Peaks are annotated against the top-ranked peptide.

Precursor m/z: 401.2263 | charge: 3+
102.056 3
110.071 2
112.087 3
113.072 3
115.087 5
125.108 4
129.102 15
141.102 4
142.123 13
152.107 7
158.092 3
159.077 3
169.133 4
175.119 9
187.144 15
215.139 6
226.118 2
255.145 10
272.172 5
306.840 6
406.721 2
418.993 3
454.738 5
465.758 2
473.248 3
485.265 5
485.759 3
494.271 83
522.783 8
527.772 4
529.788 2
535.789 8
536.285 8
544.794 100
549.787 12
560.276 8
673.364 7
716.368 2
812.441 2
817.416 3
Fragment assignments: 112.09 [immonium R-NH3]; 158.09 [y1-NH3]; 159.08 [TG internal]; 175.12 [y1]; 187.14 [a2]; 215.14 [b2]; 255.15 [y2-NH3]; 272.17 [y2]; 406.72 [y7-NH3²⁺]; 465.76 [b9²⁺]; 473.25 [y4]; 485.27 [y9-H2O²⁺]; 485.76 [y9-NH3²⁺]; 494.27 [y9²⁺]; 535.79 [y10-H2O²⁺]; 536.29 [y10-NH3²⁺]; 544.79 [y10²⁺]; 560.28 [y5]; 673.36 [y6]; 812.44 [y7-NH3]
Interpretation: LTGTRLSNSPR [99%]
PTMs: none
Chemical formula: C49H88N18O17
Explained intensity: 73%
Protein match: Fibrous sheath-interacting protein 2 (FSIP2, Q5CZC0)
Position in protein: 974-984
Species: Homo sapiens
Observed mass: 1200.657 Da
Order taken from the database: G3-R5, N8-S9

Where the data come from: This one is from Homo sapiens. Sample details: material: ejaculated spermatozoa. The sample was digested using trypsin. How were the ions fragmented? By HCD.